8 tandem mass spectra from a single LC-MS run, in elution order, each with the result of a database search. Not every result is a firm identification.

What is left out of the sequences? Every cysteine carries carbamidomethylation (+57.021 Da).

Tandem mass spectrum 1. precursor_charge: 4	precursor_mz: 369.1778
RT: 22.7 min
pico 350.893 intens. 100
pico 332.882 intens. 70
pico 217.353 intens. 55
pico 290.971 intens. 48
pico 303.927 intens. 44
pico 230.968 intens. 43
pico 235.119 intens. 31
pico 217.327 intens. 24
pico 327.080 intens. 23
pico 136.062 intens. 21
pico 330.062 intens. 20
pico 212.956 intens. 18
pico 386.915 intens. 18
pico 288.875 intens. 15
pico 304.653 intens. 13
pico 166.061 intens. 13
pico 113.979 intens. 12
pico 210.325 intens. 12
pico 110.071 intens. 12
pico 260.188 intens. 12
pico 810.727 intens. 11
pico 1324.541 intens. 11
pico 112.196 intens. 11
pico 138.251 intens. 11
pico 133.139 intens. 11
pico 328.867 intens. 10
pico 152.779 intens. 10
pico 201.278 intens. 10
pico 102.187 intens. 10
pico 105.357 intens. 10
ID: YDDVSGKTEQFGK (confidence 60%)
Measured neutral mass: 1472.682 Da
Identified fragments: 304.65 y(5)++

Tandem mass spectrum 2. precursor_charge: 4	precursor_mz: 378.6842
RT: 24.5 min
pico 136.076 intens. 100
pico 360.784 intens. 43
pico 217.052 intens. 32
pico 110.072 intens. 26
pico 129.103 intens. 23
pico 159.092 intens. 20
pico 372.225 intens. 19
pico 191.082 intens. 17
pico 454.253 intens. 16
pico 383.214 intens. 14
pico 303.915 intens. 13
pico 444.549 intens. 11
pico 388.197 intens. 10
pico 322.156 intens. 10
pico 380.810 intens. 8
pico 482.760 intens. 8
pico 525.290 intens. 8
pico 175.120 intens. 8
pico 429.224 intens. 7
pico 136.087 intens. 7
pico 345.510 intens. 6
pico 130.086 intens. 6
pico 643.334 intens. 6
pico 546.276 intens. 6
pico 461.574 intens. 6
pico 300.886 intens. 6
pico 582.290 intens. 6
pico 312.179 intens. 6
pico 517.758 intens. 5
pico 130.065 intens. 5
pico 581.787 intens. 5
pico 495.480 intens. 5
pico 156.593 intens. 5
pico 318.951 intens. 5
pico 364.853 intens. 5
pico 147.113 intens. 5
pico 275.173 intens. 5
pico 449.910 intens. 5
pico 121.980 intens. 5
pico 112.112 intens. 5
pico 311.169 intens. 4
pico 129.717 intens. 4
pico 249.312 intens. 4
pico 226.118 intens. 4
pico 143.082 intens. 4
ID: YWAGHDKEAAAHR (confidence 99%)
Cleavages seen: 8 of 12
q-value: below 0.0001
Measured neutral mass: 1510.708 Da
Identified fragments: 175.12 y(1) | 312.18 y(2) | 156.59 y(2)++ | 383.21 y(3) | 454.25 y(4) | 525.29 y(5) | 517.76 y(9)++ | 345.51 y(9)+++ | 546.28 y(10)++ | 581.79 y(11)++ | 388.20 y(11)+++ | 322.16 a(2) | 143.08 AA internal | 110.07 H immonium | 136.08 Y immonium | 159.09 W immonium | 582.29 y(11)++ isotope

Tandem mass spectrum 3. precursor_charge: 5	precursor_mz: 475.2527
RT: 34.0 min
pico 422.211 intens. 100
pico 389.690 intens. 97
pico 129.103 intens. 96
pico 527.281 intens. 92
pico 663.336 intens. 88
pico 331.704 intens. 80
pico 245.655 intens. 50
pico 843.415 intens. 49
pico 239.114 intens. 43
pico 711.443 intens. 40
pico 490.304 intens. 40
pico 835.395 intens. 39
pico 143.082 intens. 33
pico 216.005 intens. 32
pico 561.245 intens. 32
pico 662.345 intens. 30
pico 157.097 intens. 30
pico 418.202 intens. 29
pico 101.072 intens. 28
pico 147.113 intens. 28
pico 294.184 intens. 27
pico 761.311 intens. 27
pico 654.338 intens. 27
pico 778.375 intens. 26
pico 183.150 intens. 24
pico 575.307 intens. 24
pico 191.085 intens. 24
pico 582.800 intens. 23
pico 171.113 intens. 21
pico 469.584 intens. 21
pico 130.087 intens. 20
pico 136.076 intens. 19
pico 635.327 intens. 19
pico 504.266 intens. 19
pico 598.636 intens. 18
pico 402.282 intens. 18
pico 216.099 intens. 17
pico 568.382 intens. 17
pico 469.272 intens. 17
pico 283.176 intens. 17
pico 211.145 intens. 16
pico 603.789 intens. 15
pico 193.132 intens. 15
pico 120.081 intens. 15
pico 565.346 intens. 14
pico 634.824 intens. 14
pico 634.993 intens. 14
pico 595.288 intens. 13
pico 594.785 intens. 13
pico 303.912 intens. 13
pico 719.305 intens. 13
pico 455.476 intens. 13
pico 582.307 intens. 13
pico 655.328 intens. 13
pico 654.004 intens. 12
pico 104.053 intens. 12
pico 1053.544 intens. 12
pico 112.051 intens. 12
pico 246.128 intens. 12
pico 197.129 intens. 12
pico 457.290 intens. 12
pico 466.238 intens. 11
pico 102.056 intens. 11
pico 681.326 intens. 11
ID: KGQVGATGNEKRPESQGSAPVFK (confidence 90%)
Cleavages seen: 6 of 22
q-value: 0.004
Measured neutral mass: 2371.227 Da
Identified fragments: 147.11 y(1) | 294.18 y(2) | 197.13 y(3)++ | 490.30 y(4) | 245.66 y(4)++ | 634.99 y(18)+++ | 654.00 y(19)+++ | 129.10 y(1)-H2O | 130.09 y(1)-NH3 | 1053.54 b(11)-NH3 | 101.07 Q immonium | 102.06 E immonium | 120.08 F immonium | 635.33 y(18)+++ isotope | 654.34 y(19)+++ isotope

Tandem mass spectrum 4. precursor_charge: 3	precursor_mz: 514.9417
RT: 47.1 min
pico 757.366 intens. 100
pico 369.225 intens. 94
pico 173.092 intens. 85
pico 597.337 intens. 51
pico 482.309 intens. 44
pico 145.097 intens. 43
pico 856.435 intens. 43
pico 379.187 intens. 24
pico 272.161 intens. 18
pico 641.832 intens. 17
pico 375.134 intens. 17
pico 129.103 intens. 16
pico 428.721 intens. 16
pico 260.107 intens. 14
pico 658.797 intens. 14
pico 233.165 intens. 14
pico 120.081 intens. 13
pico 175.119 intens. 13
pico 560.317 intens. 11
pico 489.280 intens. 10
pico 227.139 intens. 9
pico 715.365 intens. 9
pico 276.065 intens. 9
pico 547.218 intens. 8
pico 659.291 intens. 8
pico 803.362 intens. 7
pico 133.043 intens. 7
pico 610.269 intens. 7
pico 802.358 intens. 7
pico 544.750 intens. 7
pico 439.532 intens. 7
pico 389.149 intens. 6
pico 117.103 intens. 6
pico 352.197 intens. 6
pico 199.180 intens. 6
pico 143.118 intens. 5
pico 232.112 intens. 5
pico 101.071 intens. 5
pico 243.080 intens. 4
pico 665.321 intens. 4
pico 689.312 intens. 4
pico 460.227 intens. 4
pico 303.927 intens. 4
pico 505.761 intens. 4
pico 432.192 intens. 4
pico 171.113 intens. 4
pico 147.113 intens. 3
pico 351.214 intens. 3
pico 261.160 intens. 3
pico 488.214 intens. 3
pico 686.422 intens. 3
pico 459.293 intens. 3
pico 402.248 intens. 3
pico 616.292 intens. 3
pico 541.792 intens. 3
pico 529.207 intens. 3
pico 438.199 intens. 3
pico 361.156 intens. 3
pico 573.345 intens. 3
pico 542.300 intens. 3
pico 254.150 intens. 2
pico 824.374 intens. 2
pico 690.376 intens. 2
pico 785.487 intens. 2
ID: LFAECHVINPSKK (confidence 90%)
Cleavages seen: 7 of 12
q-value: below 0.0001
Measured neutral mass: 1541.803 Da
Identified fragments: 147.11 y(1) | 459.29 y(4) | 686.42 y(6) | 785.49 y(7) | 541.79 y(9)++ | 641.83 y(11)++ | 715.37 y(12)++ | 261.16 b(2) | 129.10 y(1)-H2O | 233.17 a(2) | 120.08 F immonium | 133.04 C(cam) immonium
Likely co-fragmented peptide: TAVCDIPPR, 2+, precursor 514.76. Ions: 173.09 b(2) | 175.12 y(1) | 272.16 b(3) | 369.23 y(3) | 432.19 b(4) | 482.31 y(4) | 547.22 b(5) | 597.34 y(5) | 757.37 y(6) | 856.44 y(7)

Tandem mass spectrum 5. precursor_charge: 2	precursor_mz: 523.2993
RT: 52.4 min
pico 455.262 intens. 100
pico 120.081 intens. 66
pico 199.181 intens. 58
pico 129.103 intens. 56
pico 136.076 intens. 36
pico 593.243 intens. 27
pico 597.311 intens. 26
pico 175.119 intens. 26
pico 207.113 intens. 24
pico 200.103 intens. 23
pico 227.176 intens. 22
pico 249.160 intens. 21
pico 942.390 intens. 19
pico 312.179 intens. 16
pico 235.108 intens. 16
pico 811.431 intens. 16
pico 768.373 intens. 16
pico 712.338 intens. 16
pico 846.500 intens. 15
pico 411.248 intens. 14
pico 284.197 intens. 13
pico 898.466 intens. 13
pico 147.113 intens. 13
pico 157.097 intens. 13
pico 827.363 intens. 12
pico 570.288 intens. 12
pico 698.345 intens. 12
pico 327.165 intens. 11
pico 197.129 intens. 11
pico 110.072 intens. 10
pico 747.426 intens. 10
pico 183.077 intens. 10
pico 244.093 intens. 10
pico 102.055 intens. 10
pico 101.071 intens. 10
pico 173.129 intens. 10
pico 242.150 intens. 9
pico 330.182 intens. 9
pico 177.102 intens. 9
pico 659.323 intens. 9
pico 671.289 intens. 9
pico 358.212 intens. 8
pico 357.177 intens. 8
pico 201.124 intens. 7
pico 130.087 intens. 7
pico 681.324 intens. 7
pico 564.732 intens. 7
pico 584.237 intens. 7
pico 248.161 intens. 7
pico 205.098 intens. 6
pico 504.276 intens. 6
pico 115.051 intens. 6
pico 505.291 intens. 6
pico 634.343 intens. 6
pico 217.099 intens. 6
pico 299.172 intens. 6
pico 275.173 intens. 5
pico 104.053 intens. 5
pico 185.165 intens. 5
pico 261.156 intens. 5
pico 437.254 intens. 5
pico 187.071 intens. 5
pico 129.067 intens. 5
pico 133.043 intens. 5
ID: AQVIDTTIGK (confidence 90%)
Cleavages seen: 4 of 9
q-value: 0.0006
Measured neutral mass: 1044.584 Da
Identified fragments: 147.11 y(1) | 634.34 y(6) | 747.43 y(7) | 846.50 y(8) | 200.10 b(2) | 299.17 b(3) | 129.10 y(1)-H2O | 130.09 y(1)-NH3 | 183.08 b(2)-NH3 | 101.07 Q immonium
Likely co-fragmented peptide: ILGVGGEDDDGEVHR, 3+, precursor 523.25. Ions: 175.12 y(1) | 227.18 b(2) | 284.20 b(3) | 312.18 y(2) | 411.25 y(3) | 597.31 y(5) | 712.34 y(6) | 827.36 y(7) | 942.39 y(8)

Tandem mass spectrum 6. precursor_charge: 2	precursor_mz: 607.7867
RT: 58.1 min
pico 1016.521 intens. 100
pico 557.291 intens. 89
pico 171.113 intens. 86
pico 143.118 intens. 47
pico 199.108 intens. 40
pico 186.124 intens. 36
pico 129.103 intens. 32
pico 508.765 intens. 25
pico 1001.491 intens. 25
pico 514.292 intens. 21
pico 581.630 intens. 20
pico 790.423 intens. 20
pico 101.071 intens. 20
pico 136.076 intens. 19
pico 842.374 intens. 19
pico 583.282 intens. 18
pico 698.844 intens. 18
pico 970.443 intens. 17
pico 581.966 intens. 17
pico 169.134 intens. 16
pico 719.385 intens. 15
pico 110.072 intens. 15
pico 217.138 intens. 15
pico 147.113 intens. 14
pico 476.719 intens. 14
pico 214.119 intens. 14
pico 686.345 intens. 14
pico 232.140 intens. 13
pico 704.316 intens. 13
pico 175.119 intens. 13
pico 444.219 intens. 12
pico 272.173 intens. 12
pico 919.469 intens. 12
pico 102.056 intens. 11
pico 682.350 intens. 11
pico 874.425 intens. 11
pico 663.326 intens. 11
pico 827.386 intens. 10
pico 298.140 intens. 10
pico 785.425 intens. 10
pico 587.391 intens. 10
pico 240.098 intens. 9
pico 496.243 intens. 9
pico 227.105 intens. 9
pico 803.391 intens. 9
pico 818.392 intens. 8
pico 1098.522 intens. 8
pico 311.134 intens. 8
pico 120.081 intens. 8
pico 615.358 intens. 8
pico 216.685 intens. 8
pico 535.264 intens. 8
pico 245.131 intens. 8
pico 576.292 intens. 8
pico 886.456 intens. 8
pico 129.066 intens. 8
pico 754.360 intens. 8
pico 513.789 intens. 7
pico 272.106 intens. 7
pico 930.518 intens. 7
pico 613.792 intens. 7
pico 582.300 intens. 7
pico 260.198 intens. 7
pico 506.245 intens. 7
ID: LMQCVSSFSR (confidence 90%)
Cleavages seen: 6 of 9
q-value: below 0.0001
Measured neutral mass: 1213.559 Da
Identified fragments: 175.12 y(1) | 496.24 y(4) | 583.28 y(5) | 682.35 y(6) | 842.37 y(7) | 970.44 y(8) | 245.13 b(2) | 476.72 y(8)-H2O++ | 217.14 a(2) | 101.07 Q immonium | 120.08 F immonium
Likely co-fragmented peptide: TPPEAIALCSR, 2+, precursor 607.81. Ions: 199.11 b(2) | 535.26 y(4) | 719.39 y(6) | 790.42 y(7) | 919.47 y(8) | 1016.52 y(9)

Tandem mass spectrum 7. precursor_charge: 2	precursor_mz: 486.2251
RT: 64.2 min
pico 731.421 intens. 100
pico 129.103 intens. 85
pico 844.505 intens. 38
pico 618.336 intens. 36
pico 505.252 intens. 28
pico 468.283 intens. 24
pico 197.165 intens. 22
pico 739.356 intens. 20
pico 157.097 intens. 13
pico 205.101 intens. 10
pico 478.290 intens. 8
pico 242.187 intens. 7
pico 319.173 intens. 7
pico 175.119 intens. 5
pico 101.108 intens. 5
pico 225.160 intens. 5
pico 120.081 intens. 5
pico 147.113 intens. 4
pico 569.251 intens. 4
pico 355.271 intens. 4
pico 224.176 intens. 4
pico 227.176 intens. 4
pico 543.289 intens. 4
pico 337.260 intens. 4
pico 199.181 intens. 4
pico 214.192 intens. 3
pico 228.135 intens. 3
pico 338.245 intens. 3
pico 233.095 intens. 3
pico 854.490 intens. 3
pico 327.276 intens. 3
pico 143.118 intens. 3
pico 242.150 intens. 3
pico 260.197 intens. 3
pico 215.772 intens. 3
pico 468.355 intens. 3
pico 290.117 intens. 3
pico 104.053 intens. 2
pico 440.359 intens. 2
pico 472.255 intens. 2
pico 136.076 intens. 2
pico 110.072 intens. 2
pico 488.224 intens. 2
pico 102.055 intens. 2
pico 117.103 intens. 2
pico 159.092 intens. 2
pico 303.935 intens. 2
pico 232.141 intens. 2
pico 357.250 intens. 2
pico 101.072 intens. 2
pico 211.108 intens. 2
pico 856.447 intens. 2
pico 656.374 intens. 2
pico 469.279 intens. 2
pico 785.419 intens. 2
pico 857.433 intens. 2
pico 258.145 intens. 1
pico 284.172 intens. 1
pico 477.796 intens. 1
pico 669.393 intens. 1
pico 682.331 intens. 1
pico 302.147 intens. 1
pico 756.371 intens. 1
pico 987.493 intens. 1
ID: TMGLSCFR (confidence 90%)
Cleavages seen: 4 of 7
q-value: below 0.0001
Measured neutral mass: 970.436 Da
Identified fragments: 175.12 y(1) | 569.25 y(4) | 682.33 y(5) | 739.36 y(6) | 233.10 b(2) | 290.12 b(3) | 205.10 a(2) | 104.05 M immonium | 120.08 F immonium
Likely co-fragmented peptide: VQLQMAELATSHK, 3+, precursor 485.93. Ions: 147.11 y(1) | 228.14 b(2) | 284.17 y(2) | 469.28 b(4) | 472.26 y(4) | 543.29 y(5) | 656.37 y(6) | 785.42 y(7) | 856.45 y(8) | 987.49 y(9)

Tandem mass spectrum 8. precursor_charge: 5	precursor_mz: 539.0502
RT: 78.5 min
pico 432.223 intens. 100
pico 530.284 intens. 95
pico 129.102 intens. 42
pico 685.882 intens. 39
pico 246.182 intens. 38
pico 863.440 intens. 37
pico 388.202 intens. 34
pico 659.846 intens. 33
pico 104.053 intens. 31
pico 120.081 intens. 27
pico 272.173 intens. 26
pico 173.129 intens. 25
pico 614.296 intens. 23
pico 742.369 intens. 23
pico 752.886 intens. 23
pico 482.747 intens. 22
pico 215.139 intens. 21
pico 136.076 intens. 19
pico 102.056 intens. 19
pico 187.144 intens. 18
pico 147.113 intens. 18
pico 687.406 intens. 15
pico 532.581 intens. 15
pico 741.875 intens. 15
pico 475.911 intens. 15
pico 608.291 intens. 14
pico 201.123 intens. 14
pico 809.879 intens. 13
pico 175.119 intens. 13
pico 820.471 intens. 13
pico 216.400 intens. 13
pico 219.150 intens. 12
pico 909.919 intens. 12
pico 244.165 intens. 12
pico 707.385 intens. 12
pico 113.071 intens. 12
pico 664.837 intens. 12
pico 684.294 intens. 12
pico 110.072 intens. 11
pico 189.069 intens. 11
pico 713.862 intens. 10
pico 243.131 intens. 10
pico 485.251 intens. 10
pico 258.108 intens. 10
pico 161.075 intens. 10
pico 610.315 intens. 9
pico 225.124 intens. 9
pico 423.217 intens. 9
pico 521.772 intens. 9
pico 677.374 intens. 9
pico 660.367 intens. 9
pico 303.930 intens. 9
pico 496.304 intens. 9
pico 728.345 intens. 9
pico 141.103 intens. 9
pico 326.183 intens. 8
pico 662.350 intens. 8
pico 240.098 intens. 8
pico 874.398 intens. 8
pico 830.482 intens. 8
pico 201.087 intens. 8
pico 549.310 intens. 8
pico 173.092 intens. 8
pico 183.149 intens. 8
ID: KMGAPEAGMAEYLFDKHTLGHGDES (confidence 90%)
Cleavages seen: 7 of 24
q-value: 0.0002
Measured neutral mass: 2690.215 Da
Identified fragments: 728.35 y(13)++ | 809.88 y(14)++ | 874.40 y(15)++ | 909.92 y(16)++ | 388.20 b(4) | 485.25 b(5) | 243.13 b(5)++ | 614.30 b(6) | 102.06 E immonium | 104.05 M immonium | 110.07 H immonium | 120.08 F immonium | 136.08 Y immonium

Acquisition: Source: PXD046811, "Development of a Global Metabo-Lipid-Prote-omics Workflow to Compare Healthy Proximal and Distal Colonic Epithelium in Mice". The material is from Mus musculus. MTBE/MeOH/NH4Cl extraction; protein pellet lysed in urea, reduced, alkylated, trypsin digested, C18 desalted; nanoLC Q Exactive HF-X, DDA, positive mode. The sample: genotype: wild type; health: healthy. The peptides result from digestion with trypsin. Note that the data were acquired on Q Exactive HF-X with HCD fragmentation.